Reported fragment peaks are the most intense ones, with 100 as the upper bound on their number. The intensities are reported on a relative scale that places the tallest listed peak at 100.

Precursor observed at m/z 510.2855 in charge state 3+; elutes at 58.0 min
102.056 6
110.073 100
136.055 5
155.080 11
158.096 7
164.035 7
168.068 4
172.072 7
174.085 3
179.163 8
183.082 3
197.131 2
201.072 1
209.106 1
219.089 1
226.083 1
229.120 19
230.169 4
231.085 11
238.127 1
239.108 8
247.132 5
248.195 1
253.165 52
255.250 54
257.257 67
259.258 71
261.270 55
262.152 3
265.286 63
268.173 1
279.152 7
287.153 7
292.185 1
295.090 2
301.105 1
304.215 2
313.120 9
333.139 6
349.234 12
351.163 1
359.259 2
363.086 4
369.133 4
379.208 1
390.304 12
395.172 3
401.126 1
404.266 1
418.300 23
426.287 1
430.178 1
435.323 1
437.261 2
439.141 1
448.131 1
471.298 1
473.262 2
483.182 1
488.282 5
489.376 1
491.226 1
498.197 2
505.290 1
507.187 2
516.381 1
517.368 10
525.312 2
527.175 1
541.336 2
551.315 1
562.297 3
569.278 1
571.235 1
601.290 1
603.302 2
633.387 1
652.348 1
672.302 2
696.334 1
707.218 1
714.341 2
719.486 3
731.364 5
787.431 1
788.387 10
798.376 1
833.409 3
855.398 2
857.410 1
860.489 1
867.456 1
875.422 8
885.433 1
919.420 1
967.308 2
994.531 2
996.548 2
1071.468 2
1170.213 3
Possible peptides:
1) [TMTpro]-LVHSGNEEALR (98%)
Modified residues: a TMTpro tag on the N-terminus; Mass error: +1.1 ppm; Explained intensity: 23%; Bond coverage: 6 of 10; Protein match: Carnitine O-palmitoyltransferase 2, mitochondrial (Cpt2, G3GTN3); Protein positions: 307-317; Order taken from the database: N6-E7, E8-R11
Peak assignments:
immonium E 102.06
immonium H 110.07
a1 390.30
b1 418.30
y4 488.28
a2 489.38
b2 517.37
y6-NH3 714.34
y6 731.36
y7 788.39
y8-H2O 857.41
y8 875.42

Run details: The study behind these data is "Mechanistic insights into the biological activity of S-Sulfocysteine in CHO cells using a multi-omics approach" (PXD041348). Biological source: Cricetulus griseus. Conditions of this sample: run type: fraction series; strain: CHO-K1 GS; material: cells; extract: tryptic peptides, high pH reversed-phase fraction; fraction: fraction 1. The peptides come from proteins digested with trypsin. The data come from timsTOF Pro.